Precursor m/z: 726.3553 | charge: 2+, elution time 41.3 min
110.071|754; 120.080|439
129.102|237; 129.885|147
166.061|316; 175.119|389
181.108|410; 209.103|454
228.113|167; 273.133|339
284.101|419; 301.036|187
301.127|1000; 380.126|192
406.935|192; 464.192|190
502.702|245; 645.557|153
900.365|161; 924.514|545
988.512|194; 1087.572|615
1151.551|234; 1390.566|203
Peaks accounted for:
y1 175.119
y9 988.512
b2 301.127
b3 464.192
a2 273.133
imm. H 110.071
Peptide: YHYGPLTM[+15.9949]NLAR
ID confidence: very likely
Other possibilities: none
Molecular formula: C65H98N18O18S
Mass error: -4.6 ppm
Matched intensity: 35%
Bonds covered: 3 of 11
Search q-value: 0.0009
Protein match: DNA-binding response regulator in two-component regulatory system with PhoR (Or CreC) (phoB, A0A0K2G852)
Position in protein: 138-149
Species: Nitrospira moscoviensis
Precursor neutral mass: 1450.696 Da

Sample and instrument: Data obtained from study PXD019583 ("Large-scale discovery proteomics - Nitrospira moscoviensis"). Sampled organism(s): Nitrospira moscoviensis. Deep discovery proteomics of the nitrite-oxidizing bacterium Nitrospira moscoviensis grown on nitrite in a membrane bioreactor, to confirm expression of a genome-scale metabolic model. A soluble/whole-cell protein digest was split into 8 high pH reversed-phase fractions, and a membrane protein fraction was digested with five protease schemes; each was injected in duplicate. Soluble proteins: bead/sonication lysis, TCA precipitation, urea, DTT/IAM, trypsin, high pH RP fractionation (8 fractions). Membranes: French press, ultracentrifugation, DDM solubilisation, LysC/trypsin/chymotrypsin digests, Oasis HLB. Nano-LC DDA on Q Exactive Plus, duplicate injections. Sample conditions: run type: fraction series; strain: M-1; genome: NZ_CP011801.1; material: cells; medium: NOB mineral salts medium with nitrite; setting: membrane bioreactor, steady state; extract: soluble protein fraction, high pH reversed-phase fractionated; fraction: high pH fraction 6. Digestion enzyme: trypsin.